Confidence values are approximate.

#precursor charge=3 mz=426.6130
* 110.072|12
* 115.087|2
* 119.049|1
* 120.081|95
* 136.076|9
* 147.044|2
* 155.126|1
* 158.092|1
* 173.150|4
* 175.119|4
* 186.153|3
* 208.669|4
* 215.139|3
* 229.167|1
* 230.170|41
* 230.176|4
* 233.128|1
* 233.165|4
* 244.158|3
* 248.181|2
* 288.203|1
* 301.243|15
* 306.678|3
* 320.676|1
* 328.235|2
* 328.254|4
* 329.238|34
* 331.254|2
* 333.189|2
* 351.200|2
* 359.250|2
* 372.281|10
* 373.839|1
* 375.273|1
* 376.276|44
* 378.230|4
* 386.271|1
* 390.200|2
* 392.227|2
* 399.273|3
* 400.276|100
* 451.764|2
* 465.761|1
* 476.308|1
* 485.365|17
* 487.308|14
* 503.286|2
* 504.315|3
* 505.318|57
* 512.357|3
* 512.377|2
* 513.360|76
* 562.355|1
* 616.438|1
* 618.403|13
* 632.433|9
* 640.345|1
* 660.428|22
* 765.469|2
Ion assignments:
  376.276 y1
  505.318 y2
  618.403 y3
  765.469 y4
  329.238 b1
  400.276 b2
  513.360 b3
  660.428 b4
  359.250 y1-NH3
  487.308 y2-H2O
  244.158 y2-H2O²⁺
  301.243 a1
  372.281 a2
  485.365 a3
  632.433 a4
  390.200 int. FIE
  503.286 int. IFIE
  120.081 imm(F)
  230.170 whole tag
Sequences that fit: {"(tmt)-VAIFIEK(tmt)": "99%"}
Intensity explained: 84% | From protein: Protein RCC2 (RCC2, Q9P258) | Position in protein: 312-318

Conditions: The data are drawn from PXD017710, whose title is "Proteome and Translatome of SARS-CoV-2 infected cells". Sample from Homo sapiens. Sample conditions: run type: fraction series; material: cells; fraction: 7. Peptides were produced with trypsin as the protease. Instrument = Q Exactive HF; fragmentation = HCD.